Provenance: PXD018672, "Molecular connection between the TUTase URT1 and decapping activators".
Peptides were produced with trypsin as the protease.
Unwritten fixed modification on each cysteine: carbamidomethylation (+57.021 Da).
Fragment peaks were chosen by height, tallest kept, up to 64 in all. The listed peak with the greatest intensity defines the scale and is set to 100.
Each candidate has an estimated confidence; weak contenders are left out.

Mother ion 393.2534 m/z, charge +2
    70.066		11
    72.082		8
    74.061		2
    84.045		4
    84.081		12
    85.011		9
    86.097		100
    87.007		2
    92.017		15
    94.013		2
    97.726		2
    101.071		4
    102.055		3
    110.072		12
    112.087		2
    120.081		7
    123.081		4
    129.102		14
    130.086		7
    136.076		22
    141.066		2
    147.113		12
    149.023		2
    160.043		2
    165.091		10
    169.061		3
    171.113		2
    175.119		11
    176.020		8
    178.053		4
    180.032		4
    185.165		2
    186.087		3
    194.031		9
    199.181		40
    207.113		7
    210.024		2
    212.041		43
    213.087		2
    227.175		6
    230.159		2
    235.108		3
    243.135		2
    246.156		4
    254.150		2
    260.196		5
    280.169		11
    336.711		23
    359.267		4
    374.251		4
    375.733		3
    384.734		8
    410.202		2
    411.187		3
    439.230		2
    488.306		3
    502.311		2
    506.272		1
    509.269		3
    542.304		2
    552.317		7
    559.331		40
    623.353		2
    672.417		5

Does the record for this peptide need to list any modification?
The answer is no.

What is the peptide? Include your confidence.
LLGQKAR
Chance of being right: 0.99
Close rivals: none close

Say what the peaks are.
[(84.045, "immonium Q-17"), (84.081, "immonium K-17"), (86.097, "immonium L/I"), (101.071, "immonium Q"), (112.087, "immonium R-17"), (171.113, "internal-LG"), (175.119, "y1"), (186.087, "internal-GQ"), (199.181, "a2"), (227.175, "b2"), (246.156, "y2"), (280.169, "y5^2"), (336.711, "y6^2"), (374.251, "y3"), (502.311, "y4"), (542.304, "y5-17"), (559.331, "y5"), (672.417, "y6")]

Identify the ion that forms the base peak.
Identity of m/z 86.097: immonium L/I - the immonium ion of leucine or isoleucine.

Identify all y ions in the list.
y1, y2, y3, y4, y5 and y6.